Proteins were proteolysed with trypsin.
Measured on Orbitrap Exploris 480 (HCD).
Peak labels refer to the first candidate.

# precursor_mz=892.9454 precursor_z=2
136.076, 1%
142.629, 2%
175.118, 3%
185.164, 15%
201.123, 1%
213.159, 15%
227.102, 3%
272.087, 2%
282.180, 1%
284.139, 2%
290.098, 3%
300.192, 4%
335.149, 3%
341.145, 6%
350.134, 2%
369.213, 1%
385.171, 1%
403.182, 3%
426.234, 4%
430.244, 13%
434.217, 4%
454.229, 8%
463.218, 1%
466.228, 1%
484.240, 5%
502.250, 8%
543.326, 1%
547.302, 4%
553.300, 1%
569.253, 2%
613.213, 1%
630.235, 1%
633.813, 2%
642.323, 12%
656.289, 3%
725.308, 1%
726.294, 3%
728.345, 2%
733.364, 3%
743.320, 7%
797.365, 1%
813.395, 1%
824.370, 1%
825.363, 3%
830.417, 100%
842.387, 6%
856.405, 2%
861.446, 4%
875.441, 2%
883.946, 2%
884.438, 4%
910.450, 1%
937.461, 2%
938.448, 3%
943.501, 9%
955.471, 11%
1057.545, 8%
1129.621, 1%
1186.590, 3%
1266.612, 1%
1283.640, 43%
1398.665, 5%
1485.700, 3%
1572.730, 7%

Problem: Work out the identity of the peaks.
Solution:
| m/z | ion |
|---|---|
| 175.118 | y(1) |
| 335.149 | y(2) |
| 434.217 | y(3) |
| 547.302 | y(4) |
| 733.364 | y(6) |
| 830.417 | y(7) |
| 943.501 | y(8) |
| 1057.545 | y(9) |
| 1186.590 | y(10) |
| 1283.640 | y(11) |
| 642.323 | y(11)(2+) |
| 1398.665 | y(12) |
| 1485.700 | y(13) |
| 1572.730 | y(14) |
| 213.159 | b(2) |
| 300.192 | b(3) |
| 502.250 | b(5) |
| 728.345 | b(7) |
| 842.387 | b(8) |
| 955.471 | b(9) |
| 813.395 | y(7)-NH3 |
| 1266.612 | y(11)-NH3 |
| 633.813 | y(11)-NH3(2+) |
| 282.180 | b(3)-H2O |
| 369.213 | b(4)-H2O |
| 484.240 | b(5)-H2O |
| 824.370 | b(8)-H2O |
| 825.363 | b(8)-NH3 |
| 937.461 | b(9)-H2O |
| 938.448 | b(9)-NH3 |
| 185.164 | a(2) |
| 883.946 | p-H2O(2+) |
| 884.438 | p-NH3(2+) |
| 201.123 | int LS |
| 227.102 | int PE |
| 272.087 | int SSD-H2O |
| 290.098 | int SSD |
| 341.145 | int PEN |
| 403.182 | int LSSD |
| 454.229 | int PENI |

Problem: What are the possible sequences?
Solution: VLSSDPENIPGEIVC(+57.02)R 99%

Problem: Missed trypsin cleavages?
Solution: There are none.

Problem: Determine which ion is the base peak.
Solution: The signal at m/z 830.417 is annotated y(7): the last 7 residues (PGEIVCR), charge 1+.

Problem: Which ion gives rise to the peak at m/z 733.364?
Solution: m/z 733.364 represents y(6), namely the last 6 residues (GEIVCR), charge 1+.

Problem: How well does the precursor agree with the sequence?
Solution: theoretical_mz=892.9460; error=-0.7 ppm.